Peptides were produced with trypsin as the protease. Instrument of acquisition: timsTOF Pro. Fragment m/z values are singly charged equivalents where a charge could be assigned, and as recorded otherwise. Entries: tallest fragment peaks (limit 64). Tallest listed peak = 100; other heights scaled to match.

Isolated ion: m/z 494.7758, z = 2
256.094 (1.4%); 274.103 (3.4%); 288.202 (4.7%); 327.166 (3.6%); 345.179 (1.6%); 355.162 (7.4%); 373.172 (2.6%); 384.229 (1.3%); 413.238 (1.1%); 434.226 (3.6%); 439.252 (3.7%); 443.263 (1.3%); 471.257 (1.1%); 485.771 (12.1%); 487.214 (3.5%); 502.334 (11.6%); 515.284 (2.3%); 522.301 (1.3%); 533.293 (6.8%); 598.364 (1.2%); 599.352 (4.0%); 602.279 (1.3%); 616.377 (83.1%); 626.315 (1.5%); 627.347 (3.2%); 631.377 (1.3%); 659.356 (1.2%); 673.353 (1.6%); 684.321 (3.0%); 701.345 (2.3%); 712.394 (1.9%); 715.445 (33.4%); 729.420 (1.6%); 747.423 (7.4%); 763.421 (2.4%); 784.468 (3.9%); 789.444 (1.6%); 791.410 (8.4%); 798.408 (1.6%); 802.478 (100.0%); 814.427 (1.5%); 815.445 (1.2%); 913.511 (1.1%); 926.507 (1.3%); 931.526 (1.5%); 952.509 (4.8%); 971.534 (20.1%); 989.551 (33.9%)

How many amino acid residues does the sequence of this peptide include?
It contains 8 residues.

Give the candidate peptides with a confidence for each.
GESVNK(hib)LR - strong, 90%

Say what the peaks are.
mz,ion
256.094,b3-H2O
274.103,b3
288.202,y2
345.179,a4
355.162,b4-H2O
373.172,b4
485.771,precursor-H2O(2+)
487.214,b5
502.334,y3
515.284,internal SVNK(hib)
598.364,y4-H2O
599.352,y4-NH3
616.377,y4
673.353,a6
684.321,b6-NH3
701.345,b6
715.445,y5
784.468,y6-H2O
802.478,y6
814.427,b7
913.511,y7-H2O
931.526,y7

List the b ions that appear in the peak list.
b3, b4, b5, b6 and b7.

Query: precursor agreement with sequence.
The deviation from the calculated m/z of 494.7747 is +2.2 ppm.

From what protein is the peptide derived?
Aldehyde dehydrogenase family 3 member A2 (Aldh3a2, P47740), residues 432 to 439 (other genes whose proteins hold it: 1).

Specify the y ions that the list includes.
y2, y3, y4, y5, y6 and y7.